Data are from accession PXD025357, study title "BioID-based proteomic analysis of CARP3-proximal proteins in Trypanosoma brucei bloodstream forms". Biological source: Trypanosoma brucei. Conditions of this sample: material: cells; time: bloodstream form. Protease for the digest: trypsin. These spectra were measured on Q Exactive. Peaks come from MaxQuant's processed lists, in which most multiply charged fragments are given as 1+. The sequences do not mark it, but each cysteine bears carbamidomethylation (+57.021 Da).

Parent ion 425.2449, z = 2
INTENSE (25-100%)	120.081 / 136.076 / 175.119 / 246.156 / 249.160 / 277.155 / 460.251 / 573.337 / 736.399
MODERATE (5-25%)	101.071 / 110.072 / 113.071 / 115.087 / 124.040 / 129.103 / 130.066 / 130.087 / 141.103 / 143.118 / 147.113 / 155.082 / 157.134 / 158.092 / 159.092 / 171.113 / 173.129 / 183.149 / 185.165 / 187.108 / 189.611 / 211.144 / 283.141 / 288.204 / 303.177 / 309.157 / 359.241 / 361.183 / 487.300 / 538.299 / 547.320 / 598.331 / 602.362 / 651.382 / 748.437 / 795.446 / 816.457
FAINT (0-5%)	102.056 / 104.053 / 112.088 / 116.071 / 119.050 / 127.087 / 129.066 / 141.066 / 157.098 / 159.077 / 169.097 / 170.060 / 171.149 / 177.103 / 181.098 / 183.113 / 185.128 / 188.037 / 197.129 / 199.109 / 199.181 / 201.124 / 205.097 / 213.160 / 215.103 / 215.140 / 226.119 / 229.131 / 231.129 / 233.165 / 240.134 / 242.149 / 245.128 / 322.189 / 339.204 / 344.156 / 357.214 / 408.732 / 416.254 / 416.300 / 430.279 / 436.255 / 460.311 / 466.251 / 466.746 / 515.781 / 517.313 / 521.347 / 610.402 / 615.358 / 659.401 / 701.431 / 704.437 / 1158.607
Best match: LYIVDAR
Confidence in the match: high
PTMs: none
Calculated mass: 848.4756 Da
Error: -0.4 ppm
Intensity explained: 50%
Cleavages seen: 6 of 6
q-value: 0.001
From protein: WD repeat-containing protein 19 (Tb11.03.0880, Q387M5)
Location: 880-886
Protein's organism: Trypanosoma brucei
Observed mass: 848.475 Da
Residues the ladder does not order: none
Marked peaks: y1 (175.12); y2 (246.16); y3 (361.18); y4 (460.25); y5 (573.34); y6 (736.40); b2 (277.16); y1-17 (158.09); y2-17 (229.13); y3-17 (344.16); a2 (249.16); IV-28 internal (185.17); VD-28 internal (187.11); IV internal (213.16); VD internal (215.10); R-17 immonium (112.09); Y immonium (136.08)